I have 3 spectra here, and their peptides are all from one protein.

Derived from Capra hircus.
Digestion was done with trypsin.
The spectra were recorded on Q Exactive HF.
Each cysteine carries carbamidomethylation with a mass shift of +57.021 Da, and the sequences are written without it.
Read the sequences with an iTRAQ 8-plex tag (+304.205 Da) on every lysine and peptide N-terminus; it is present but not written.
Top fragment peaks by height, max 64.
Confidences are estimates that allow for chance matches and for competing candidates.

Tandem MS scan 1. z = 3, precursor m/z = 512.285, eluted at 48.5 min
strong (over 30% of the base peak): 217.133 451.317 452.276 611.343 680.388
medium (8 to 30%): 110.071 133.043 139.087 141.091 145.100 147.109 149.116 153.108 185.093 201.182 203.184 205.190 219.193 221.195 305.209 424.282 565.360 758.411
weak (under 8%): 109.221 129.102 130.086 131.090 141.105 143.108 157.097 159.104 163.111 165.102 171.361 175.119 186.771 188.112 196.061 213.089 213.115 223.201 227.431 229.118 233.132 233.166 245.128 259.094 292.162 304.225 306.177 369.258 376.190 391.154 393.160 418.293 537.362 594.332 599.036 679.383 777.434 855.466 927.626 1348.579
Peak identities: 133.043 is C(cam) immonium; 217.133 is int PF-28; 229.118 is int ID; 245.128 is int PF; 305.209 is cleaved tag; 306.177 is y2^2+; 424.282 is a1; 451.317 is y1; 452.276 is b1; 537.362 is a2; 565.360 is b2; 611.343 is y2; 680.388 is b3; 758.411 is y3; 777.434 is b4; 855.466 is y4
Rank 1: FIDPFCK
Conf.: 99%

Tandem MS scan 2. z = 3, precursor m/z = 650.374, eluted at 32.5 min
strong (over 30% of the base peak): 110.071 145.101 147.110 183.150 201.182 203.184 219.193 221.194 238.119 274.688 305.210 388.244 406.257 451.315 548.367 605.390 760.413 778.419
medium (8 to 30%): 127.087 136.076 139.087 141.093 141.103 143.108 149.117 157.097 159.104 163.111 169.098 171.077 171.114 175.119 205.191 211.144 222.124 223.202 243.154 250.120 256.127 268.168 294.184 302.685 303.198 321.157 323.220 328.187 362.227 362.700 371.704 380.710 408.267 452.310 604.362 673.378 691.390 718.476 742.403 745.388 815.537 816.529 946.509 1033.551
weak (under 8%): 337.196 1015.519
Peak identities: 238.119 is int SPA-18; 256.127 is int SPA; 274.688 is y2^2+; 303.198 is y3^2+; 305.210 is cleaved tag; 406.257 is b1; 408.267 is y5^2+; 451.315 is y1; 548.367 is y2; 604.362 is b3; 605.390 is y3; 673.378 is y11^2+; 691.390 is b4; 718.476 is y4; 760.413 is b5-18; 778.419 is b5; 815.537 is y5; 946.509 is b7; 1015.519 is b8-18; 1033.551 is b8
Rank 1: TPTSSPASTPLGPK
Conf.: 99%

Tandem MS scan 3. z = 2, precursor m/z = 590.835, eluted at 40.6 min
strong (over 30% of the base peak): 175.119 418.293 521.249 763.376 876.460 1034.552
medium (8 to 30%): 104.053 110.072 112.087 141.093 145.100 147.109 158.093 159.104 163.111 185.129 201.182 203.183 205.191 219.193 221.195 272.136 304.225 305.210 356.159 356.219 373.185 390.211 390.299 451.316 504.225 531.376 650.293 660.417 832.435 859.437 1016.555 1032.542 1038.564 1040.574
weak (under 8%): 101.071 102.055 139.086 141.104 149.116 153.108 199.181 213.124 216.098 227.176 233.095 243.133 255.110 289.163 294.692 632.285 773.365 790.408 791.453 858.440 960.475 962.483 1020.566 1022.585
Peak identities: 102.055 is E immonium; 104.053 is M immonium; 112.087 is R-17 immonium; 158.093 is y1-17; 175.119 is y1; 272.136 is y2-17; 289.163 is y2; 305.210 is cleaved tag; 373.185 is y3-17; 390.211 is y3; 390.299 is a1; 418.293 is b1; 504.225 is y4-17; 521.249 is y4; 531.376 is b2; 632.285 is y5-18; 650.293 is y5; 660.417 is b3; 763.376 is y6; 791.453 is b4
Rank 1: LLEMTNR
Conf.: 99%

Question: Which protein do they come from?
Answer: Ribosomal RNA processing 1B (RRP1B, A0A8C2NLT6).

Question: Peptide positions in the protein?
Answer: FIDPFCK (192-198), LLEMTNR (307-313), TPTSSPASTPLGPK (706-719).

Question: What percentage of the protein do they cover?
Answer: Sequence coverage: 28/736 residues, 4%.